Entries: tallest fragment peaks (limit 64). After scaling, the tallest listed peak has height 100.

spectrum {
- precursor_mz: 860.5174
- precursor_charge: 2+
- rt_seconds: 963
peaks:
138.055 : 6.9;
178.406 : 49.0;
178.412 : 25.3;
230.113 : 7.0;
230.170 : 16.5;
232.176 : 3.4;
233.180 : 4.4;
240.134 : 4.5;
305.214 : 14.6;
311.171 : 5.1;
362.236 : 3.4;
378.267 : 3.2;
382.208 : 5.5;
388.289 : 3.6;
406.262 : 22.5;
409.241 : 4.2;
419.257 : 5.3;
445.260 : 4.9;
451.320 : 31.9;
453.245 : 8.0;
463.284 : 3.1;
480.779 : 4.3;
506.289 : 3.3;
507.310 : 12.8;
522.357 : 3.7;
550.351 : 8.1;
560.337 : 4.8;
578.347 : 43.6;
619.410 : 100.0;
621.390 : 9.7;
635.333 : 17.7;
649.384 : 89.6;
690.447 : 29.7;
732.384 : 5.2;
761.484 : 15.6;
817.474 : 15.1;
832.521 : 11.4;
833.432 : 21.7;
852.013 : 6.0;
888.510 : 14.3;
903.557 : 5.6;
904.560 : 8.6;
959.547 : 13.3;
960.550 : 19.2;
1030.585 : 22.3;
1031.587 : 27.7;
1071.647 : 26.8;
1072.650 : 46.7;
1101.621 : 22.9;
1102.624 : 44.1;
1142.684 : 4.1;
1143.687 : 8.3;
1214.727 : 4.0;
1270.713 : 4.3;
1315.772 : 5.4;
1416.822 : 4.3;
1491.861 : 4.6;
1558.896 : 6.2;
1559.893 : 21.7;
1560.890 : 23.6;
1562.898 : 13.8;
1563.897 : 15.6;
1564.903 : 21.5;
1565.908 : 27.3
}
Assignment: [+304.2071]-TTAAPAAAAAPAK[+304.2071] (prob. 99%)
Modified residues: a TMTpro tag on the N-terminus and a TMTpro tag on K13 | Elemental formula: C64[13C]14H132N16[15N]4O22 | Mass error: +1.5 ppm | Neutral mass: 1719.020 Da | Specificity: one end was not made by the enzyme
Peak annotations: y1+ at 451.320; y2+ at 522.357; y3+ at 619.410; y4+ at 690.447; y5+ at 761.484; y6+ at 832.521; y7+ at 903.557; y9+ at 1071.647; y10+ at 1142.684; b1+ at 406.262; b2+ at 507.310; b3+ at 578.347; b4+ at 649.384; b6+ at 817.474; b7+ at 888.510; b8+ at 959.547; b9+ at 1030.585; b10+ at 1101.621; b3-H2O+ at 560.337; a1+ at 378.267; a3+ at 550.351; a4+ at 621.390; internal AAP at 240.134; internal AAPA at 311.171; internal PAAAA at 382.208; internal PAAAAA at 453.245; tag ion at 305.214; b9+ M+1 at 1031.587

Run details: Sample origin: Homo sapiens. Conditions of this sample: strain: HCT116; material: cell lysate; extract: soluble fraction after 48-58 °C heat gradient; multiplexed treatments: water control, O-acetyl-ADP-ribose, ADP-ribose, nicotinamide, NAD, AMP (1 mM each). Enzyme: trypsin. MS/MS on Orbitrap Fusion Lumos, fragmentation by HCD.